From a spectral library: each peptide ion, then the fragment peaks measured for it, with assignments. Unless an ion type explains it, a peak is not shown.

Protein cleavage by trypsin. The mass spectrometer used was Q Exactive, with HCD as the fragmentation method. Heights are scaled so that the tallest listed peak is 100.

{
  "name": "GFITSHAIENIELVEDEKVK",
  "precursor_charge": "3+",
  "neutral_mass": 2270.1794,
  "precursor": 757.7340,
  "msms": [[177.102,43,"a2"],[185.164,34,"int LV-CO"],[197.128,25,"int IT-H2O"],[205.097,26,"b2"],[213.159,26,"int LV"],[215.139,24,"int IT"],[243.133,21,"int IE"],[326.145,29,"int TSH"],[374.275,23,"y3"],[503.318,28,"y4"],[535.763,20,"b10^2"],[618.345,33,"y5"],[714.356,40,"b7"],[747.387,80,"y6"],[827.439,35,"b8"],[846.455,81,"y7"],[956.482,42,"b9"],[959.539,74,"y8"],[1070.522,100,"b10"],[1088.581,58,"y9"],[1183.608,20,"b11"],[1312.651,30,"b12"]]
}
Confidence in the match: 99%

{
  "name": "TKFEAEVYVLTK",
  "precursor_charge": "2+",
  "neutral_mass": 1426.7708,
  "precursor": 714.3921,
  "msms": [[120.081,22,"Imm-F"],[129.102,100,"y1-H2O"],[130.086,6,"y1-NH3"],[136.075,9,"Imm-Y"],[147.113,11,"y1"],[212.139,8,"b2-H2O"],[213.123,4,"b2-NH3"],[230.150,28,"b2"],[248.160,13,"y2"],[277.117,4,"int FE"],[359.207,4,"b3-H2O"],[361.244,8,"y3"],[377.217,10,"b3"],[460.312,6,"y4"],[623.375,6,"y5"],[663.870,3,"y11^2"],[722.444,4,"y6"],[851.483,4,"y7"],[922.523,8,"y8"],[1051.566,8,"y9"],[1198.634,20,"y10"]]
}
Confidence in the match: 99%

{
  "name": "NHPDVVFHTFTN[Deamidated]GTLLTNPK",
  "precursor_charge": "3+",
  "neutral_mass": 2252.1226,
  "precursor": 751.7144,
  "msms": [[213.087,10,"int PD"],[221.128,4,"y4-H2O^2"],[224.114,16,"a2"],[226.154,6,"y2-H2O"],[235.082,83,"b2-NH3"],[244.165,35,"y2"],[252.109,100,"b2"],[285.134,5,"int FH"],[312.155,16,"int PDV"],[341.181,7,"y3-NH3"],[358.208,11,"y3"],[411.223,8,"int PDVV"],[459.255,11,"y4"],[473.729,6,"b8^2"],[515.248,6,"b9-H2O^2"],[524.253,7,"b9^2"],[558.293,4,"int PDVVF"],[572.339,5,"y5"],[662.324,6,"b6"],[695.350,9,"int PDVVFH"],[809.392,12,"b7"],[843.492,16,"y8"],[958.518,11,"y9"],[992.511,8,"y18-H2O^2"],[1001.516,13,"y18^2"],[1002.018,17,"y18^2 iso1"],[1059.566,15,"y10"],[1206.635,10,"y11"],[1307.684,10,"y12"],[1444.743,4,"y13"]]
}
Confidence in the match: 99%

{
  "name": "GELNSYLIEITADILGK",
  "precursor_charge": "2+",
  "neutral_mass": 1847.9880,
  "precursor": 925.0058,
  "msms": [[129.102,32,"y1-H2O"],[136.075,70,"Imm-Y"],[147.113,29,"y1"],[159.076,33,"a2"],[187.071,78,"b2"],[202.082,35,"int NS"],[204.134,73,"y2"],[215.139,30,"int IT"],[227.175,23,"int LI"],[228.134,60,"int LN"],[243.134,39,"int EL"],[288.118,34,"int TAD"],[300.155,60,"b3"],[315.166,31,"int LNS"],[317.218,86,"y3"],[356.217,25,"int LIE"],[364.186,22,"int SYL"],[365.145,39,"int NSY"],[401.203,29,"int ITAD"],[430.301,46,"y4"],[478.231,27,"int LNSY"],[545.329,41,"y5"],[616.367,34,"y6"],[717.413,76,"y7"],[830.497,55,"y8"],[959.540,100,"y9"],[1072.623,95,"y10"],[1073.627,95,"y10 iso1"],[1185.707,82,"y11"],[1186.709,83,"y11 iso1"],[1348.764,25,"y12"],[1349.776,34,"y12 iso1"]]
}
Confidence in the match: 99%

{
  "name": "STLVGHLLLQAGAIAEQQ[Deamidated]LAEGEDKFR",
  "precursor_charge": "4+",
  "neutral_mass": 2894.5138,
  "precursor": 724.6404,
  "msms": [[201.087,23,"int AE"],[242.150,48,"int LQ"],[258.108,31,"int EQ"],[284.160,43,"b3-H2O"],[450.282,43,"y3"],[708.404,49,"b7"],[751.373,68,"y6"],[761.359,65,"y13^2"],[761.863,67,"y13^2 iso1"],[817.905,31,"y14^2"],[818.405,35,"y14^2 iso1"],[821.488,74,"b8"],[880.414,58,"y7"],[881.934,48,"y16^2"],[917.452,32,"y17^2"],[917.954,42,"y17^2 iso1"],[934.573,46,"b9"],[951.453,100,"y8"],[1064.536,55,"y9"],[1193.579,49,"y10"],[1321.641,30,"y11"],[1521.716,31,"y13"]]
}
Confidence in the match: 90%
Close rivals: STLVGHLLLQAGAIAEQ[Deamidated]QLAEGEDKFR (5%)